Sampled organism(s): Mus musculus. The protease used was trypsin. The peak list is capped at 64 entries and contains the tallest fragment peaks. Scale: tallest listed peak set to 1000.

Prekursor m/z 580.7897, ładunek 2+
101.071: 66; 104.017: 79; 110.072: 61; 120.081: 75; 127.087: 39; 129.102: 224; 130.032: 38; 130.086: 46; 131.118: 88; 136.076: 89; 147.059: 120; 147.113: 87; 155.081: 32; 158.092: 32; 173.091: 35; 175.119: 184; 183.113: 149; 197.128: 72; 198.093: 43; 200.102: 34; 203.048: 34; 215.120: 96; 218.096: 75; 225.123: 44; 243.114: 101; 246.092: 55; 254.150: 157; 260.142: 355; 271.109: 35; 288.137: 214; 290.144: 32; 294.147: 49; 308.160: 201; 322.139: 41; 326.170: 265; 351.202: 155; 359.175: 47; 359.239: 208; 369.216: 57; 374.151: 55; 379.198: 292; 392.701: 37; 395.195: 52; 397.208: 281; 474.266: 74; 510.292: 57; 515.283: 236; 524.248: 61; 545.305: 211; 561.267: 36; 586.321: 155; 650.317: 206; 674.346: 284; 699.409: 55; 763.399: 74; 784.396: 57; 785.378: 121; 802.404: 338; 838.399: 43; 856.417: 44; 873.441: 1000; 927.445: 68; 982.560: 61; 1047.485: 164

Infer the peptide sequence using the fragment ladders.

Charge 2+ and m/z 580.7897 put the neutral mass of the precursor at 1159.565 Da.

Reading the y ions from the C-terminus, with water plus a proton (19.018) as the start:
y1 175.119: +156.101 = R
y3 359.239: +184.120 = possibly A + L/I (order not shown)
y4 474.266: +115.027 = D
y5 545.305: +71.039 = A
y6 674.346: +129.041 = E
y7 802.404: +128.058 = Q
y8 873.441: +71.037 = A
y? 1047.485: +174.044 = a gap (residues unknown)
The last y ion falls 113.09 short of MH+, which corresponds to L/I

The b ions, taken from the N-terminus, build up from a proton (1.007):
b2 288.137: +287.130 = possibly M + R, or T + W (order not shown)
b3 359.175: +71.038 = A

Sequence with mass gaps: L{174.044}AQEAD{184.120}R. Leu and Ile weigh the same, so both are written L.

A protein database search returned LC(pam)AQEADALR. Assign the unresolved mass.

174.044 = C(pam) (calculated 174.046)
184.120 = AL (calculated 184.121)
Total: 1159.566 Da calculated, 1159.565 Da from the precursor.

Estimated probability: 90%
Peak annotations: imm. Q at 101.07, y1-17 at 158.09, y1 at 175.12, int AQ at 200.10, int C(pam)A-28 at 218.10, int C(pam)A at 246.09, a2 at 260.14, b2 at 288.14, b3 at 359.18, y3 at 359.24, int C(pam)AQ at 374.15, y7-18(2+) at 392.70, y4 at 474.27, y9(2+) at 524.25, y5 at 545.31, y6 at 674.35, y7-18 at 784.40, y7-17 at 785.38, y7 at 802.40, y8-17 at 856.42, y8 at 873.44, y9 at 1047.49